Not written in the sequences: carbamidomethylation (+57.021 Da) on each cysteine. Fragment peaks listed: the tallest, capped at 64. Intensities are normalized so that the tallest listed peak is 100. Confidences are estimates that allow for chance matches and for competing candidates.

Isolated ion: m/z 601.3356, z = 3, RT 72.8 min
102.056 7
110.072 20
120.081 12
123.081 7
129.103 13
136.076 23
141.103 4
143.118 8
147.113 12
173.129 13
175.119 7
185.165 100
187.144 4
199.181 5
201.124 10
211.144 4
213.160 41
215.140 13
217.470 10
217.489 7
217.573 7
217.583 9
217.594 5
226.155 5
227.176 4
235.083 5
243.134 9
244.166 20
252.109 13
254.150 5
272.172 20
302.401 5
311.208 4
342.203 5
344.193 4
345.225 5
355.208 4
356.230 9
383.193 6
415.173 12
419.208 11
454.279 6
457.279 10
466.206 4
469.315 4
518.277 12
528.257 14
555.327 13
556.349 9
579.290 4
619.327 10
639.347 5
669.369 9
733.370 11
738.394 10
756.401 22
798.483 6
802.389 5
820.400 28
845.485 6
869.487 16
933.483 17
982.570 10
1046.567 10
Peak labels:
mz,ion
102.056,immonium E
175.119,y1
185.165,a2
213.160,b2
272.172,y2
342.203,b3
355.208,y3-CH4SO
419.208,y3
454.279,y4-CH4SO
457.279,int TK(gg)L
469.315,int K(gg)LL
518.277,y4
555.327,y5-CH4SO
556.349,int K(gg)LLS
619.327,y5
669.369,y6-CH4SO
733.370,y6
756.401,y7-CH4SO
802.389,y7-H2O
820.400,y7
869.487,y8-CH4SO
933.483,y8
982.570,y9-CH4SO
1046.567,y9
Leading candidate: VLEATK(gg)LLSNTVM(ox)PR [99%]
Formula: C77H136N22O25S
Calculated mass: 1800.9768 Da
Precursor mass error: +4.5 ppm
Bonds covered: 11 of 14
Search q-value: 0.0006
Protein match: Catenin alpha-1 (CTNNA1, P35221)
Protein's organism: Homo sapiens

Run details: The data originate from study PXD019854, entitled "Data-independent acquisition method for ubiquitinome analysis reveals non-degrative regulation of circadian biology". This sample is of Homo sapiens origin. The protease here was trypsin. Fragment spectra were generated by HCD and measured on Q Exactive.